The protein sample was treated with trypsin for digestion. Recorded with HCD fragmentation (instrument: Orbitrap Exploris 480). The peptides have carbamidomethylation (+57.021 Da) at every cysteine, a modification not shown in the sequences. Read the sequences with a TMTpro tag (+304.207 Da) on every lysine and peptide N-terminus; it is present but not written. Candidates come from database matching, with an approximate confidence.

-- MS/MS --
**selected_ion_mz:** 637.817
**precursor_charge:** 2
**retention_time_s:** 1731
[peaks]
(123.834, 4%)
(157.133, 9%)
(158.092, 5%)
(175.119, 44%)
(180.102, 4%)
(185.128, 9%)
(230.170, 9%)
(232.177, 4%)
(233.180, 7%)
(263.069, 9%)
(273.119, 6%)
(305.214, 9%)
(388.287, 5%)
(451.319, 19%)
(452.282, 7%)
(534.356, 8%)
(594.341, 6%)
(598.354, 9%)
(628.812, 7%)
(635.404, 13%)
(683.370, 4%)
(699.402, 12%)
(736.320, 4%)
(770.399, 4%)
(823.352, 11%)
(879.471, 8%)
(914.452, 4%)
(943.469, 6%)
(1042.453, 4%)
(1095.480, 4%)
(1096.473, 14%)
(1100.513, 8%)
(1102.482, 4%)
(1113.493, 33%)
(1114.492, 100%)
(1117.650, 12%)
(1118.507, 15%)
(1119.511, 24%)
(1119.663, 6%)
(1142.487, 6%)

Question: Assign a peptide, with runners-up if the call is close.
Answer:
#1 FSGSSSGADR (firm, 99%)

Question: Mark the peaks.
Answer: 158.092 y1-NH3, 175.119 y1, 273.119 y2-NH3, 305.214 intact tag, 452.282 b1, 628.812 precursor-H2O 2+, 683.370 b4, 736.320 y8, 770.399 b5, 823.352 y9, 914.452 b7, 1100.513 b9

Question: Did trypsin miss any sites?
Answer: None were missed.